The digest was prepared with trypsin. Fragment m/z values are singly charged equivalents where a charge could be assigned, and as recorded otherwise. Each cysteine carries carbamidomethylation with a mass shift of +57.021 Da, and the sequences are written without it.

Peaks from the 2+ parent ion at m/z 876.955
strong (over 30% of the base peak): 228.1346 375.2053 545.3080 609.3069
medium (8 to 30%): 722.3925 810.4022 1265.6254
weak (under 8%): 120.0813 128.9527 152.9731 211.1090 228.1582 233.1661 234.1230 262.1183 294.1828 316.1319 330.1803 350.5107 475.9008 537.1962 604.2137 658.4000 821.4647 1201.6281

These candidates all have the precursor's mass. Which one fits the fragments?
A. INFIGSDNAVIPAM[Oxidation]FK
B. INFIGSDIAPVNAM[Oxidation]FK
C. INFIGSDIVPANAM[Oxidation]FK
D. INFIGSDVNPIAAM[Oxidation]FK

Result: A, INFIGSDNAVIPAM[Oxidation]FK. For the b and y ions, the match counts are 8 for A, 5 for B, 5 for C and 5 for D.

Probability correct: 0.99
Labelled peaks:
* 120.0813 = immonium F
* 211.1090 = b2-NH3
* 228.1346 = b2
* 234.1230 = int NF-CO
* 262.1183 = int NF
* 294.1828 = y2
* 316.1319 = int PAM[Oxidation]
* 375.2053 = b3
* 545.3080 = b5
* 609.3069 = y5
* 722.3925 = y6
* 821.4647 = y7
* 1201.6281 = y12-CH4SO
* 1265.6254 = y12